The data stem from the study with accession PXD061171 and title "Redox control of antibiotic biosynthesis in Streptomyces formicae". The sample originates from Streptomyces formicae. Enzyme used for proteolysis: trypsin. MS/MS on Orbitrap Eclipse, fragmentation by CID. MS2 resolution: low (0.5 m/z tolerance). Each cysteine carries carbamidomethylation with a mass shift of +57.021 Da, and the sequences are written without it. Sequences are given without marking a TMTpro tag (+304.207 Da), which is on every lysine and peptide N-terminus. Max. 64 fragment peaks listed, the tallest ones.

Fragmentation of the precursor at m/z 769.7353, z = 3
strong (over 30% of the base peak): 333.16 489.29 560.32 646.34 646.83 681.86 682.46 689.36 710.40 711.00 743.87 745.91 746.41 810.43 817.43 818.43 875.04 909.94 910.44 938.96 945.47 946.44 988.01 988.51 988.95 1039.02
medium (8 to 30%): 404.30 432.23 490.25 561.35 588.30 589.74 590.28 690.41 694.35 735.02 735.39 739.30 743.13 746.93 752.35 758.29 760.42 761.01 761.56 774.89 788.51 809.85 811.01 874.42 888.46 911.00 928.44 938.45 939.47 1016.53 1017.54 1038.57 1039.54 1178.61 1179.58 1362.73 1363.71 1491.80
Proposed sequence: VALTVDCDLAGAGAEAGVTGR
Est. probability: 99%
Elemental formula: C90[13C]7H164N26[15N]2O34S
Calculated mass: 2306.1861 Da
Precursor error: -0.9 ppm
Explained intensity: 55%
Observed mass: 2306.184 Da
Peak annotations: 333.16 = y3, 404.30 = b1, 432.23 = y4, 489.29 = y5, 490.25 = y5 isotope, 560.32 = y6, 561.35 = y6 isotope, 588.30 = b3, 681.86 = b10 2+, 689.36 = y7, 690.41 = y7 isotope, 710.40 = b11 2+, 745.91 = b12 2+, 760.42 = y8, 774.89 = b13 2+, 788.51 = b5, 809.85 = y17 2+ or b14 2+, 817.43 = y9, 818.43 = y9 isotope, 874.42 = b15 2+, 888.46 = y10, 910.44 = b16 2+, 928.44 = y11-NH3, 938.96 = b17 2+, 945.47 = y11, 988.51 = b18 2+, 1016.53 = y12, 1017.54 = y12 isotope, 1039.02 = b19 2+, 1178.61 = b8, 1179.58 = b8 isotope, 1362.73 = b10